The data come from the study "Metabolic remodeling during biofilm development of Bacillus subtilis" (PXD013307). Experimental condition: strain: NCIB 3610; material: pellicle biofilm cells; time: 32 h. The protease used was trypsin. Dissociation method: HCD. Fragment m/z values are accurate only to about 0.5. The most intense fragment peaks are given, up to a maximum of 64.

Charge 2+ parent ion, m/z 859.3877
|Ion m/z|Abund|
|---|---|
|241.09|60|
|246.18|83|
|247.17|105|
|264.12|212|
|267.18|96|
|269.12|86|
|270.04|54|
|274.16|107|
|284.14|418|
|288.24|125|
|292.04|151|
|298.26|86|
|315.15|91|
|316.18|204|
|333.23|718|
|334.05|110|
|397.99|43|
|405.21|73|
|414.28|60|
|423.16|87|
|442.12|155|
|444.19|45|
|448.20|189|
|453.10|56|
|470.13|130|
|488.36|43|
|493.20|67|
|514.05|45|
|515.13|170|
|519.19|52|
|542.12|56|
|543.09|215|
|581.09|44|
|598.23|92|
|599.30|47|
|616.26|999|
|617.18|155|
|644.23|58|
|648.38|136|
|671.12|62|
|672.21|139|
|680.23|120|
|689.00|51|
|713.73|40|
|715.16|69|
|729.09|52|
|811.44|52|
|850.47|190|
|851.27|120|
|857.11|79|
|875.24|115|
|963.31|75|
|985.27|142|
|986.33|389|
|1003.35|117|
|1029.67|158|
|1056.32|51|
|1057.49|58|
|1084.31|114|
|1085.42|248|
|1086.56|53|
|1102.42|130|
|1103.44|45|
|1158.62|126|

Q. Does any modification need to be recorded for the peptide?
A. Modifications to report: none.

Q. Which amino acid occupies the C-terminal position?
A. It is lysine (K).

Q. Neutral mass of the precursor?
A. 1716.761 Da, which is the difference m/z − 1.00728 multiplied by 2.

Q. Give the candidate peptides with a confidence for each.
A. QYMHEGEQVPADWK [near certain]

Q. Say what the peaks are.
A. y2 +WK = 333.23, y3 +D = 448.20, y4 +A = 519.19, y5 +P = 616.26, y9++ = 515.13, y10 +E = 1158.62, y11++ +H = 648.38, y12++ +M = 713.73, b2 +QY = 292.04, b3 +M = 423.16, b7 = 875.24, b8 +Q = 1003.35, b9 +V = 1102.42, y2-H2O = 315.15, y2-NH3 = 316.18, y5-H2O = 598.23, b2-H2O = 274.16, b3-H2O = 405.21, b4-H2O = 542.12, b4-NH3 = 543.09, b5-H2O = 671.12, b5-NH3 = 672.21, b6-NH3 = 729.09, b8-H2O = 985.27, b8-NH3 = 986.33, b9-NH3 = 1085.42, a2 = 264.12, precursor-H2O++ = 850.47, y5 M+1 = 617.18, b9-NH3 M+1 = 1086.56, b9 M+1 = 1103.44

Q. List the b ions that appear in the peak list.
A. b2, b3, b7, b8 and b9.